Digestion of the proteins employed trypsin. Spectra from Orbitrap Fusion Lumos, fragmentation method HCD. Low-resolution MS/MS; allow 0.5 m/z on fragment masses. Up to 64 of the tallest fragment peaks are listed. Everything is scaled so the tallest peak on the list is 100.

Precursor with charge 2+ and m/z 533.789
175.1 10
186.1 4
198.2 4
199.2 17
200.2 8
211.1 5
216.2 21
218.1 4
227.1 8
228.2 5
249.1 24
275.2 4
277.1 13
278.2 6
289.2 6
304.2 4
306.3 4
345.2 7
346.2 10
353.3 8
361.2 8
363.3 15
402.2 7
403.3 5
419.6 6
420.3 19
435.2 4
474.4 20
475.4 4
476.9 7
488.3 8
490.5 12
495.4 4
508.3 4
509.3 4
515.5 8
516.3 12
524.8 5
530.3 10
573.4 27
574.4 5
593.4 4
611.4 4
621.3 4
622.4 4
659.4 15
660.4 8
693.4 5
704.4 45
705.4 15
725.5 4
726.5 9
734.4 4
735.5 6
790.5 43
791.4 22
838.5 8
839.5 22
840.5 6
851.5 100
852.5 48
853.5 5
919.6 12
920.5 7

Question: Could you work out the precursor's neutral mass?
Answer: It comes to 1065.563 Da, via (m/z − 1.00728) × 2.

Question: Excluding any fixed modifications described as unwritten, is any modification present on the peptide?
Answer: Nope.

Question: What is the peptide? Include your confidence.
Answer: SKFMVIGER, 99%

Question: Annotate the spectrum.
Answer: y1 175.1, b2-H2O 198.2, b2-NH3 199.2, b2 216.2, y2 304.2, b3-H2O 345.2, b3-NH3 346.2, y3 361.2, b3 363.3, y4 474.4, y4 isotope 475.4, y8++ 490.5, prec-H2O++ 524.8, y5 573.4, y5 isotope 574.4, b5 593.4, y6 704.4, y6 isotope 705.4, a7 735.5, y7 851.5, y7 isotope 852.5

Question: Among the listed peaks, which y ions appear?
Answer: y1, y2, y3, y4, y5, y6, y7 and y8.